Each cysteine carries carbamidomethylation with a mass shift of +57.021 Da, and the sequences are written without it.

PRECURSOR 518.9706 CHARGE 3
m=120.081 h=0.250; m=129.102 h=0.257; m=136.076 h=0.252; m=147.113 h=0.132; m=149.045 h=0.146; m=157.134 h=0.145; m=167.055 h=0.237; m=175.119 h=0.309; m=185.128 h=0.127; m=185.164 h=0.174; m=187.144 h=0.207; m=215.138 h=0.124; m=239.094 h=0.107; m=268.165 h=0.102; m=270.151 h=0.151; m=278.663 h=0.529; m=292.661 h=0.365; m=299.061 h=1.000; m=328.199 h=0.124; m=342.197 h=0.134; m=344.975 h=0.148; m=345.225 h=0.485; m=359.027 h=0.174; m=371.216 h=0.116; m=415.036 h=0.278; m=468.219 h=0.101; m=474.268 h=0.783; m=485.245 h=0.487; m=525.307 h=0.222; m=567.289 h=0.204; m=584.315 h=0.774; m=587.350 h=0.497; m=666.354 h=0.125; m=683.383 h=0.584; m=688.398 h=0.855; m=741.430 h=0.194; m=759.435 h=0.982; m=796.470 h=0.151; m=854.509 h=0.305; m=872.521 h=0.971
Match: NKQNVVLATIEGLR
Conf.: 99%
Calculated mass: 1553.8889 Da; Mass error: +0.7 ppm; Bond coverage: 9 of 13; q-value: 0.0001; Precursor neutral mass: 1553.890 Da; Residues whose order the peaks leave open: N1-N4, G12-L13
Fragment annotation: {"int(LA-CO)": 157.134, "y1": 175.119, "int(LA)": 185.128, "int(TI-CO)": 187.144, "int(TI)": 215.138, "b5²⁺": 292.661, "y3-NH3": 328.199, "b6²⁺": 342.197, "y3": 345.225, "y7-H2O²⁺": 371.216, "b4-NH3": 468.219, "y4": 474.268, "b4": 485.245, "b5-NH3": 567.289, "b5": 584.315, "y5": 587.350, "b6-NH3": 666.354, "b6": 683.383, "y6": 688.398, "y7-H2O": 741.430, "y7": 759.435, "b7": 796.470, "y8-H2O": 854.509, "y8": 872.521}

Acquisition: Cleaved with trypsin.